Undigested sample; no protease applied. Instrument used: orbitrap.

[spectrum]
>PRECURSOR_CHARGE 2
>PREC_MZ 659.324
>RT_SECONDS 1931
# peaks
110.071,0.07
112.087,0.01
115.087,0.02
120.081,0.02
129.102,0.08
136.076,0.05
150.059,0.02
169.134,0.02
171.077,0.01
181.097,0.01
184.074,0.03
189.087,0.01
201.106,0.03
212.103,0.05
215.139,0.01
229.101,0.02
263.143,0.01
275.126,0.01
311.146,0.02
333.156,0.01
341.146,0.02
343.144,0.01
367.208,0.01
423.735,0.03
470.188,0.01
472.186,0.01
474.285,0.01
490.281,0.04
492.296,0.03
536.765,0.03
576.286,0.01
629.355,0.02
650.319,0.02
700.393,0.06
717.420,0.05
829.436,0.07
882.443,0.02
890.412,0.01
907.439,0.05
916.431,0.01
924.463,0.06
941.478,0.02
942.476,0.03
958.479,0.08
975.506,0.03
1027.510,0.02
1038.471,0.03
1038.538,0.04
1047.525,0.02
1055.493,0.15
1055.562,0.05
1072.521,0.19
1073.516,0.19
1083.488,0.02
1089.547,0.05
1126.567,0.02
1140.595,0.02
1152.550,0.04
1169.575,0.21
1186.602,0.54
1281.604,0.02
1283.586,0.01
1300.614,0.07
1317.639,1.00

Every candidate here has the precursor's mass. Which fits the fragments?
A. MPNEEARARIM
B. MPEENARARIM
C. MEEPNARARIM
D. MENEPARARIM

Chosen: A (MPNEEARARIM). Ion matches (b and y): 11 for A, 8 for B, 6 for C and 6 for D.

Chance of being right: 99%
Matched peaks:
- Imm-R-17, 112.09
- y1, 150.06
- a2, 201.11
- internal PN, 212.10
- b2, 229.10
- y2, 263.14
- internal PNE, 341.15
- b3, 343.14
- y7^2, 423.74
- internal PNEE, 470.19
- b4, 472.19
- y4, 490.28
- y9-17^2, 536.77
- b10-17^2, 576.29
- y5-17, 629.36
- parent-18^2, 650.32
- y6-17, 700.39
- y6, 717.42
- y7-17, 829.44
- y8-17, 958.48
- y8, 975.51
- b9-17, 1038.47
- y9-17, 1072.52
- y9-17 M+1, 1073.52
- y9, 1089.55
- y10-17, 1169.58
- y10, 1186.60
- parent, 1317.64